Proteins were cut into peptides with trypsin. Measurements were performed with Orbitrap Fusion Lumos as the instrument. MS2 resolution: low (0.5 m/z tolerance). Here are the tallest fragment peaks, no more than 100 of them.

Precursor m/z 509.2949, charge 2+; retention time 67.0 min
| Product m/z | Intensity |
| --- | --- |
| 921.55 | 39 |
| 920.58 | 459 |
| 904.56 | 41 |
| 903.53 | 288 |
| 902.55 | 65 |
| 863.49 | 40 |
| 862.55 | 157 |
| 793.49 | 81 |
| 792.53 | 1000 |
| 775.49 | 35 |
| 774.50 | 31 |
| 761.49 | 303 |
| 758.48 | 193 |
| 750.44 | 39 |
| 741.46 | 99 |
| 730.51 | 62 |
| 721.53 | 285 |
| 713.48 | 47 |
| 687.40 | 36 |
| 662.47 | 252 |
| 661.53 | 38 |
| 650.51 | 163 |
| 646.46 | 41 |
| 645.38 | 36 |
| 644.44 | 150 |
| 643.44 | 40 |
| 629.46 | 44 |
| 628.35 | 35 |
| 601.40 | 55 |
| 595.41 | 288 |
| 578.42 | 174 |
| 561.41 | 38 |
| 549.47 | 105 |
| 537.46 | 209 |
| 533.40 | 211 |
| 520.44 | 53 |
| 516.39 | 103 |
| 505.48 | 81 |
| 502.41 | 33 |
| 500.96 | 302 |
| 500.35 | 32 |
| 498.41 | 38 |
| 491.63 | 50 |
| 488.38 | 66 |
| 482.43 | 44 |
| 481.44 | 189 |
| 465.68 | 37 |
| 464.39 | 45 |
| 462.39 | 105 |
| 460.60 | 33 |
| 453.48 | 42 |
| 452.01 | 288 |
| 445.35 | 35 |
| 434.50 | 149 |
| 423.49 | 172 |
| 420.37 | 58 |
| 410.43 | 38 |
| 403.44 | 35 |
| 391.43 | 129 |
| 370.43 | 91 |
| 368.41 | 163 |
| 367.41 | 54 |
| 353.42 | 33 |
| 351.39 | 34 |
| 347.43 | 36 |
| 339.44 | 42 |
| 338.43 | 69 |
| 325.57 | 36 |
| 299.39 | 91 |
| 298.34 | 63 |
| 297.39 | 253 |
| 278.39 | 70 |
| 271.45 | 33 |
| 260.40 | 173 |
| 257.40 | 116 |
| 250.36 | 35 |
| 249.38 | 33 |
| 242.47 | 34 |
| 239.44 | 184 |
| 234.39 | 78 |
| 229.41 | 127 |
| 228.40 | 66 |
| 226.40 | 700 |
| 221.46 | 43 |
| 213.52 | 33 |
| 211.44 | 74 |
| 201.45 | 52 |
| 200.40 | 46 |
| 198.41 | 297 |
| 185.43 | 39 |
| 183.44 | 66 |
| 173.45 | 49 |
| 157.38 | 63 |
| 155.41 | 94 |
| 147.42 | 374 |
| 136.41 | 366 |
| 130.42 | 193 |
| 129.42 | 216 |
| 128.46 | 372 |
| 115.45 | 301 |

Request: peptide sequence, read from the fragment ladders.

Precursor neutral mass is 1016.575 Da (m/z 509.2949, charge state 2+).

For the y series, read from the C-terminus and start from water plus a proton (19.018):
y1 147.42: +128.40 = K/Q
y2 260.40: +112.98 = L/I
y3 423.49: +163.09 = Y
y4 537.46: +113.97 = N
y5 650.51: +113.05 = L/I
y6 721.53: +71.02 = A
y7 792.53: +71.00 = A
y8 920.58: +128.05 = K/Q
Remaining mass between the last y ion and MH+: 97.00 = P

The b ions, taken from the N-terminus, build up from a proton (1.007):
b2 226.40: +225.39 = a gap (could be K/Q + P, in either order)
b3 297.39: +70.99 = A
b4 368.41: +71.02 = A
b5 481.44: +113.03 = L/I
b6 595.41: +113.97 = N
b7 758.48: +163.07 = Y
Mass difference, last b ion to MH+ minus H2O: 241.09 = a gap (could be K/Q + L/I, in either order)

The matched peptide is PQAALNYIK, calculated mass 1016.565 Da. The steps do not tell L from I or K from Q, so the letters chosen there are not shown by the ladders.

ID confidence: 0.90
Peak annotations:
147.42,y1+
260.40,y2+
423.49,y3+
537.46,y4+
650.51,y5+
721.53,y6+
792.53,y7+
920.58,y8+
226.40,b2+
297.39,b3+
368.41,b4+
481.44,b5+
595.41,b6+
758.48,b7+
520.44,y4-NH3+
351.39,b4-NH3+
464.39,b5-NH3+
578.42,b6-NH3+
741.46,b7-NH3+
198.41,a2+
136.41,imm Y
482.43,b5+ 13C
793.49,y7+ 13C
921.55,y8+ 13C